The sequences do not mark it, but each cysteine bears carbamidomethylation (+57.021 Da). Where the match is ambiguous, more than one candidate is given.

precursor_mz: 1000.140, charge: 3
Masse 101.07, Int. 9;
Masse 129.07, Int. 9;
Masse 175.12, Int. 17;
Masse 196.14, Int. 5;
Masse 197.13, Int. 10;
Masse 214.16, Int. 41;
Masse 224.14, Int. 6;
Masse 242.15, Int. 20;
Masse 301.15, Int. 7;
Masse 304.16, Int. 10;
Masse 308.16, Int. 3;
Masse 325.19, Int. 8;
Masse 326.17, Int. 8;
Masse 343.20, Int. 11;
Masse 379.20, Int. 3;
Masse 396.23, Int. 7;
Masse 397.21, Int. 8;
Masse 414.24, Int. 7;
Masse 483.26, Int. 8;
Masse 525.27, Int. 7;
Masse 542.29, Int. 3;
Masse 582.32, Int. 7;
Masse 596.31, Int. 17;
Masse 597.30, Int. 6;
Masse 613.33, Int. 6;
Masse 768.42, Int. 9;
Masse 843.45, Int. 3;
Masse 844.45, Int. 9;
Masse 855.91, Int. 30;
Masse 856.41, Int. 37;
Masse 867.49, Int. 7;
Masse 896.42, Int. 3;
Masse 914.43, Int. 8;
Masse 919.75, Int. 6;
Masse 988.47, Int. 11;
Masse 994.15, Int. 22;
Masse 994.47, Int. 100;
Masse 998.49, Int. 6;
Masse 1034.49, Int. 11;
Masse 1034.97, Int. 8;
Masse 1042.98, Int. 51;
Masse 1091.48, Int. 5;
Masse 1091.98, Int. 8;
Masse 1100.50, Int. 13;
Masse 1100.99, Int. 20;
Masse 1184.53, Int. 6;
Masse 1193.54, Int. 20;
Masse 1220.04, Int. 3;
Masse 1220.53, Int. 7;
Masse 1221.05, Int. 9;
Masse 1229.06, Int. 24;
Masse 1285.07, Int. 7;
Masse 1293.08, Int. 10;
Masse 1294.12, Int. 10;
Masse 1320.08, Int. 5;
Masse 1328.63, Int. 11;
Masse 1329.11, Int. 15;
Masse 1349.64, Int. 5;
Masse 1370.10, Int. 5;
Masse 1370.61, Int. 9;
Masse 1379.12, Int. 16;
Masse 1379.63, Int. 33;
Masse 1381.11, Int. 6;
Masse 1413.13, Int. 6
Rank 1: QITAQAWDGTTDYQVEETSREREER
How sure: 0.90
Not ruled out: none close
Matched intensity: 75%
Bond coverage: 10 of 24
Organism: Homo sapiens
Precursor neutral mass: 2997.398 Da
What each peak is:
a(1) 101.07
y(1) 175.12
a(2) 214.16
b(2)-H2O 224.14
b(2) 242.15
int. TAQ 301.15
y(2) 304.16
b(3)-H2O 325.19
b(3)-NH3 326.17
b(3) 343.20
b(4)-H2O 396.23
b(4)-NH3 397.21
b(4) 414.24
b(5)-NH3 525.27
b(5) 542.29
b(6)-NH3 596.31
b(6) 613.33
y(13)(2+) 855.91
y(13)(2+)+i 856.41
b(8)-H2O 896.42
b(8) 914.43
y(23)(3+) 919.75
prec-NH3(3+) 994.47
y(17)(2+) 1042.98
y(18)-H2O(2+) 1091.48
y(18)-NH3(2+) 1091.98
y(18)(2+) 1100.50
y(18)(2+)+i 1100.99
y(19)-H2O(2+) 1184.53
y(19)(2+) 1193.54
y(20)-H2O(2+) 1220.04
y(20)-NH3(2+) 1220.53
y(20)(2+) 1229.06
y(21)(2+) 1293.08
y(22)-NH3(2+) 1320.08
y(23)-H2O(2+) 1370.10
y(23)-NH3(2+) 1370.61
y(23)(2+) 1379.12
y(23)(2+)+i 1379.63

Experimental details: The sample originates from Homo sapiens. Proteins were cut into peptides with trypsin. How were the ions fragmented? By HCD.